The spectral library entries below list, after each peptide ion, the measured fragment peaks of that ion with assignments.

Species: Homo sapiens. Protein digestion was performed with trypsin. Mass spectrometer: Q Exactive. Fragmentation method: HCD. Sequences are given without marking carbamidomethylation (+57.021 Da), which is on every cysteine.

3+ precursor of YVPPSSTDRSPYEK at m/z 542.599
102.055  2 <imm E>
113.508  2
119.049  2
120.081  11
129.103  16 <y1-H2O>
130.086  15 <y1-NH3>
136.076  100 <imm Y>
147.113  15 <y1>
157.097  4 <int PS-CO>
169.801  2
185.093  3 <int PS>
190.122  3
194.868  2
195.111  2 <int PP>
235.144  46 <a2>
237.832  2
240.133  3
258.144  4 <y2-H2O>
260.196  2
263.139  3 <b2>
276.155  2 <y2>
281.659  2
284.196  4
363.813  2
422.869  3 <y11+++>
447.720  3 <y7++>
455.219  3 <y12+++>
455.553  4 <y12+++ M+1>
482.229  3
560.744  2
585.265  9 <y10++>
609.273  4
618.278  9
633.801  27 <y11++>
673.813  4 <y12-NH3++>
682.327  15 <y12++>
779.394  3 <y6>
1041.454  3
1120.496  7
1169.516  8
1266.572  9
1267.601  3
1424.855  2
1434.037  2
1449.389  2
Match confidence: 0.99

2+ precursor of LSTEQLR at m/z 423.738
101.071  17 <imm Q>
102.055  8 <imm E>
112.087  5 <imm R-NH3>
116.071  10
120.081  9
125.108  18
129.102  24
136.075  41
147.113  6
155.118  9
158.092  20 <y1-NH3>
158.963  20
171.075  6
173.129  47 <a2>
175.119  72 <y1>
183.113  7 <b2-H2O>
185.092  5
197.128  6
201.124  19 <b2>
203.102  18 <int TE-CO>
213.085  5 <int TE-H2O>
231.098  5 <int TE>
240.097  6
271.176  17 <y2-NH3>
287.011  4
288.203  10 <y2>
298.031  4
349.184  20
359.156  7 <int TEQ>
363.116  5
382.212  6
398.251  6 <y3-H2O>
399.231  5 <y3-NH3>
416.262  40 <y3>
447.692  7
527.293  8 <y4-H2O>
545.305  40 <y4>
646.351  85 <y5>
697.361  30
715.365  6
723.950  5
733.384  100 <y6>
Match confidence: 0.99

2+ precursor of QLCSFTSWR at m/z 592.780
101.071  13 <a1>
112.087  5 <imm R-NH3>
116.016  9
116.071  5
120.081  26 <imm F>
129.066  33
129.102  21
133.043  86 <imm C(cam)>
136.075  5
139.050  5
141.065  14
157.060  13
158.093  16 <y1-NH3>
159.092  19 <imm W>
169.133  31
175.119  74 <y1>
183.149  5
184.040  5
196.145  99
197.129  100
199.180  15
207.113  5
211.144  12
214.155  58 <a2>
220.074  10 <int CS-CO>
224.139  41 <b2-H2O>
225.123  24 <b2-NH3>
234.022  15
239.094  12
242.149  10 <b2>
246.123  5 <int SW-CO>
248.069  12 <int CS>
274.119  13 <int SW>
285.009  27
296.196  5
299.061  5
344.171  18 <y2-NH3>
355.070  30
361.198  13 <y2>
363.165  15
377.128  4
382.005  4
385.155  12 <b3-NH3>
418.995  4
431.205  5 <y3-NH3>
447.027  5
448.232  24 <y3>
469.056  5
532.253  5 <y4-NH3>
549.278  37 <y4>
583.773  14 <prec-H2O++>
584.277  15 <prec-H2O++ M+1>
660.364  10
696.343  29 <y5>
765.374  6 <y6-H2O>
773.450  9
774.449  11
783.378  60 <y6>
872.519  14
873.532  15
943.408  72 <y7>
958.559  10
972.579  10
1056.480  9
Match confidence: 0.99

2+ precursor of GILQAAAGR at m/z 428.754
101.071  3 <imm Q>
115.087  1
129.066  1 <int AG>
129.103  1
143.118  100 <a2>
145.336  1
155.117  2
158.092  4 <y1-NH3>
158.964  1
175.119  17 <y1>
183.186  2
204.131  1
208.954  1
211.181  9
229.129  4
239.112  2
240.097  4
242.148  1 <int LQ>
256.202  27 <a3>
257.125  1
284.199  1 <b3>
300.166  2
310.151  1
311.134  2
317.193  5
359.027  2
445.253  8 <y5>
471.270  1
480.040  1
538.276  1
555.296  6
556.281  9 <y6-NH3>
573.310  33 <y6>
686.395  20 <y7>
698.391  1
Match confidence: 0.98